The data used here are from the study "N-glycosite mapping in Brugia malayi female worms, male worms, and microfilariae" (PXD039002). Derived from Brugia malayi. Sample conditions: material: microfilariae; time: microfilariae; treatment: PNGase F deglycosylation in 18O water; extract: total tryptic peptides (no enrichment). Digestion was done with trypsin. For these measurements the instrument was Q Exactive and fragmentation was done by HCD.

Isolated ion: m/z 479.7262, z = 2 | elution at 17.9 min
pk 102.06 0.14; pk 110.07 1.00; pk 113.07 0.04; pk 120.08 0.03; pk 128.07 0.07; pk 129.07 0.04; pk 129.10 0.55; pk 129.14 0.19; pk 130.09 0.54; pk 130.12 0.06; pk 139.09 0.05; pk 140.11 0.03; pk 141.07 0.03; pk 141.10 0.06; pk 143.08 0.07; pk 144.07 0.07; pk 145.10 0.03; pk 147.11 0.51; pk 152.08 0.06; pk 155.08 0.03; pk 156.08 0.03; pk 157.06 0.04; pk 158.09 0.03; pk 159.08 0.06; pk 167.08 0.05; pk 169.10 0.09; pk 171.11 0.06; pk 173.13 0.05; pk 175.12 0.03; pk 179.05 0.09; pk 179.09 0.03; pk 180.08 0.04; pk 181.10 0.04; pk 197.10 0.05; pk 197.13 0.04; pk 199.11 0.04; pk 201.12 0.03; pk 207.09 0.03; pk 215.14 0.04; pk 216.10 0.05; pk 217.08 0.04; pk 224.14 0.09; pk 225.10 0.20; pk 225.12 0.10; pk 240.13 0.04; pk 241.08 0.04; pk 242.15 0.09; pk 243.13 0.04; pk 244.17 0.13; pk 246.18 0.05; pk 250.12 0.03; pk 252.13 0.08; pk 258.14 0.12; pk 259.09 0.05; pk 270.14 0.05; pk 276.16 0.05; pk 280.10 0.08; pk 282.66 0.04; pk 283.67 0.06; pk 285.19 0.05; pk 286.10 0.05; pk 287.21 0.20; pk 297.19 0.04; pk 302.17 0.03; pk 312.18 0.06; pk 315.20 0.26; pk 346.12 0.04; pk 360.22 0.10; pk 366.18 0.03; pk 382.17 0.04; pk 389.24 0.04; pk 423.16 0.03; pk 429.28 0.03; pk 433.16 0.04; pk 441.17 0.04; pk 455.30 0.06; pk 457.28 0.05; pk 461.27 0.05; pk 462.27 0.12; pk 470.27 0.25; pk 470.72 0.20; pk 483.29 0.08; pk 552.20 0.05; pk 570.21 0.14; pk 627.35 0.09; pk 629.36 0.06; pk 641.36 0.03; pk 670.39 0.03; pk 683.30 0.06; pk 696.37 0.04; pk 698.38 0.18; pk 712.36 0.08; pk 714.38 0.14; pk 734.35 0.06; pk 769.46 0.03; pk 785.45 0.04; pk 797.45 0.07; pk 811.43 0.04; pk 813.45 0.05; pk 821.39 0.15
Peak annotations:
- 102.06: immonium E
- 110.07: immonium H
- 129.10: y1-H2O
- 130.09: y1-NH3
- 147.11: y1
- 197.10: a2
- 207.09: b2-H2O
- 225.10: b2
- 258.14: y2-H2O
- 276.16: y2
- 346.12: SEE internal
- 389.24: y3
- 423.16: b4-H2O
- 433.16: SSEE internal
- 441.17: b4
- 470.72: prec-H2O²⁺
- 552.20: b5-H2O
- 570.21: b5
- 683.30: b6
- 734.35: y6
- 821.39: y7
Proposed sequence: HSSEELEK
ID confidence: 0.99
Next best: none in contention
Error: -2.6 ppm
Cleavages seen: 6 of 7
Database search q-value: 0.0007
Protein's organism: Brugia malayi
Order not shown by the fragments: S3-E4